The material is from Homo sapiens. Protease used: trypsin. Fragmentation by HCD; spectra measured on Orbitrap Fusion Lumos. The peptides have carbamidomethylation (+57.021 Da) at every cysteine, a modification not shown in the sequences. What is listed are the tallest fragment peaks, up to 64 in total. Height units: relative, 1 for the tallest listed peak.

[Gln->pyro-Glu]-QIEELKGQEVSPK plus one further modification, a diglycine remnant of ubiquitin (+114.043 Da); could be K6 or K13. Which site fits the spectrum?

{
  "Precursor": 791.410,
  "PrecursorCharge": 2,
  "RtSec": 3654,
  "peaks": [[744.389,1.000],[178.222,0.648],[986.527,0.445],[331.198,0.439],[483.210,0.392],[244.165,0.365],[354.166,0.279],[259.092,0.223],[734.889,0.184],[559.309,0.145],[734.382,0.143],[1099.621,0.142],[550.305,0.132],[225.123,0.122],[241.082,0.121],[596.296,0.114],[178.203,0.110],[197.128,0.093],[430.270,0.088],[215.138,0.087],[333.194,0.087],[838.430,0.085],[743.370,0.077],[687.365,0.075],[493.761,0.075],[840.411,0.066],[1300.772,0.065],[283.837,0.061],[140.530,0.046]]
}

A fit to y2 at 244.165, y3 at 331.198 and y7 at 744.389 is obtained with K6 and not with K13. The modification resides on K6; written in full, [Gln->pyro-Glu]-QIEELK[GG]GQEVSPK.

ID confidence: 0.99
Matched peaks:
244.165 y2
331.198 y3
430.270 y4
559.309 y5
687.365 y6
744.389 y7
986.527 y8
493.761 y8^2
1099.621 y9
550.305 y9^2
225.123 b2
354.166 b3
483.210 b4
596.296 b5
838.430 b6
197.128 a2
241.082 internal EE-H2O
259.092 internal EE